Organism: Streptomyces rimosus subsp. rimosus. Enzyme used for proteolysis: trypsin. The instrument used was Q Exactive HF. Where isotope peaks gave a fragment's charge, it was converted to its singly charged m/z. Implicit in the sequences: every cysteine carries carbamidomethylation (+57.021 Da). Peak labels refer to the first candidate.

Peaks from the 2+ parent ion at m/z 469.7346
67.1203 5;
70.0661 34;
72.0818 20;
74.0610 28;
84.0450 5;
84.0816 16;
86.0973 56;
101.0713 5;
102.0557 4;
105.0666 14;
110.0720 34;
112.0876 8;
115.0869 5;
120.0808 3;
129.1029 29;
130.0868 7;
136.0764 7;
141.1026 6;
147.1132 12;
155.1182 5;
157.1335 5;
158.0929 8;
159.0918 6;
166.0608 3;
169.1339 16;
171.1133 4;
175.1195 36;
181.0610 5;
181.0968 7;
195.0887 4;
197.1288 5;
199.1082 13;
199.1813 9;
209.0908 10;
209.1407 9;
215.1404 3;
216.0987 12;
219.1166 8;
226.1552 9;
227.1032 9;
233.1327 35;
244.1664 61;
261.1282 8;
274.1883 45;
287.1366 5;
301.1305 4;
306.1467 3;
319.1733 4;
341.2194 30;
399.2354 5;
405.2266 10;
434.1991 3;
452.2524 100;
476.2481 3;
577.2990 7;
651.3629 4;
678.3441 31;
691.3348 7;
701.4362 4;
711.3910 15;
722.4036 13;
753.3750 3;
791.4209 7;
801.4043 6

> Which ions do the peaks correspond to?
175.1195 (y1 +R); 274.1883 (y2 +V); 476.2481 (y4 +SD); 577.2990 (y5 +T); 678.3441 (y6 +T); 791.4209 (y7 +I); 261.1282 (b2 +M[Oxidation]I); 158.0929 (y1-NH3); 197.1288 (b2-CH4SO); 233.1327 (a2); 72.0818 (immonium V); 74.0610 (immonium T); 86.0973 (immonium L/I); 112.0876 (immonium R-NH3)

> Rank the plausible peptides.
#1 M[Oxidation]ITTSDVR: 0.99

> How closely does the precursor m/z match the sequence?
Since the calculated m/z is 469.7342, the error works out to +0.8 ppm.

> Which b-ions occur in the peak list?
b2.

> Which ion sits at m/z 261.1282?
The signal at m/z 261.1282 corresponds to b2, namely the first 2 residues (MI), charge 1+.

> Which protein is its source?
Transaldolase (tal2, A0ABY3ZE15), residues 79 to 86.